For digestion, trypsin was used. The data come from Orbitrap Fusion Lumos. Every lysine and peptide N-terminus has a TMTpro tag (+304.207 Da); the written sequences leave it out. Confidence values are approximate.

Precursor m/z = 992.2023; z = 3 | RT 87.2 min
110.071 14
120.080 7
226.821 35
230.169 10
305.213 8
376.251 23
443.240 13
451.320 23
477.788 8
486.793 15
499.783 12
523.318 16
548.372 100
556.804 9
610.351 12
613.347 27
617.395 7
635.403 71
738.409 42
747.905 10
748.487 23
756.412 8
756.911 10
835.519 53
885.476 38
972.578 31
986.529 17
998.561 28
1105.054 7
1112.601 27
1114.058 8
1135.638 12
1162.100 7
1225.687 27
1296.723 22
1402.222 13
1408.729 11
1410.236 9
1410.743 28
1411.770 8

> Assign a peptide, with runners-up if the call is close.
AFSQFLNLANTAEQYHSISPK, high

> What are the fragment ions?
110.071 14 imm H
120.080 7 imm F
226.821 35 ?
230.169 10 ?
305.213 8 tag ion
376.251 23 b1
443.240 13 ?
451.320 23 y1
477.788 8 y6-H2O++
486.793 15 y6++
499.783 12 ?
523.318 16 b2
548.372 100 y2
556.804 9 ?
610.351 12 b3
613.347 27 ?
617.395 7 y3-H2O
635.403 71 y3
738.409 42 b4
747.905 10 ?
748.487 23 y4
756.412 8 ?
756.911 10 ?
835.519 53 y5
885.476 38 b5
972.578 31 y6
986.529 17 parent-NH3+++
998.561 28 b6
1105.054 7 b17-H2O++
1112.601 27 b7
1114.058 8 b17++
1135.638 12 y7
1162.100 7 ?
1225.687 27 b8
1296.723 22 b9
1402.222 13 ?
1408.729 11 ?
1410.236 9 ?
1410.743 28 ?
1411.770 8 ?

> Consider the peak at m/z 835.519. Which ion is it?
Peak m/z 835.519 -> y5: the last 5 residues (SISPK), charge 1+.

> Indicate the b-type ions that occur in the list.
b1, b2, b3, b4, b5, b6, b7, b8, b9 and b17.